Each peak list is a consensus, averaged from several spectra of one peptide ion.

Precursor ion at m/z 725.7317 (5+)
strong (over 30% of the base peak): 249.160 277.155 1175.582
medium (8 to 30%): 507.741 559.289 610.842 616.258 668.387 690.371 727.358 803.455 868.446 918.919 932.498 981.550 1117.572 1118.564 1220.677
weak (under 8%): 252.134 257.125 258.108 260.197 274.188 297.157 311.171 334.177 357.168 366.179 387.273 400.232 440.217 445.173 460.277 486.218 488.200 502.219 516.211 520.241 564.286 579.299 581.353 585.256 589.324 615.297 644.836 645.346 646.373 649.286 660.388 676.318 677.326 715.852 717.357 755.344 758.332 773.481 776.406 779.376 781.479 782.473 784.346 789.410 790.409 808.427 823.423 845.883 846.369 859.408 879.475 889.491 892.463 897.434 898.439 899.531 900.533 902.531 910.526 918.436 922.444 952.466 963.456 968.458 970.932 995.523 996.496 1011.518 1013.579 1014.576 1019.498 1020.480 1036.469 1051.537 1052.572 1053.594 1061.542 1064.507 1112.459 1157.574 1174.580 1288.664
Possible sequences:
1) LDAATMQQPVSDADIQSYYDQHQDQFTQPQR, probability 0.60
Explained peaks: 400.232 [y3]; 755.344 [y12-H2O 2+]; 776.406 [y6]; 845.883 [y13 2+]; 859.408 [b8]; 970.932 [y15 2+]; 1019.498 [y8]

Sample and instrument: The specimen is from Escherichia coli. Fragmentation by HCD.